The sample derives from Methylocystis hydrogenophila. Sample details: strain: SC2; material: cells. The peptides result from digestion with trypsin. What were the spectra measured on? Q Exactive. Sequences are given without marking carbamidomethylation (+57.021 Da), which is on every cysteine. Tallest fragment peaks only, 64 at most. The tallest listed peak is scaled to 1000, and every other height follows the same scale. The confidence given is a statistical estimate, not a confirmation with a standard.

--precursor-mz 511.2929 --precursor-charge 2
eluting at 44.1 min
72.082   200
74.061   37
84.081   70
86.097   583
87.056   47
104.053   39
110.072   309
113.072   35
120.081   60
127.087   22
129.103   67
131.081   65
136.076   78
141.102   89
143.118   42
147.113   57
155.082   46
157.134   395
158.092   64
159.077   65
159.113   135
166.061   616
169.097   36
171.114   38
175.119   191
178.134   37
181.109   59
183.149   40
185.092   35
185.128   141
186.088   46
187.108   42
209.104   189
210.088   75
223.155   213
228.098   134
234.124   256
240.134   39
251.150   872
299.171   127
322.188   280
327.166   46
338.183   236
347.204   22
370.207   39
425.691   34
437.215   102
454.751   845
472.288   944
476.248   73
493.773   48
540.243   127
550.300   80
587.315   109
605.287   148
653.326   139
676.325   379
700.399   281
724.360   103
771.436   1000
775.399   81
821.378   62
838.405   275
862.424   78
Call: IHAIDPLSR, very high
Modifications: none; Theoretical neutral mass: 1020.5716 Da; Mass error: -0.4 ppm; Backbone bonds with an ion: 6 of 8; Neutral mass: 1020.571 Da
Fragment assignments: y7 = 771.44, y4 = 472.29, b2 = 251.15, y8++ = 454.75, immonium L/I = 86.10, int(AI-CO) = 157.13, immonium H = 110.07, y6 = 700.40, b3 = 322.19, a2 = 223.16, y1 = 175.12, int(HA) = 209.10, int(AI) = 185.13, y5 = 587.32, int(HAID) = 437.22, b5 = 550.30, y1-NH3 = 158.09, int(HA-CO) = 181.11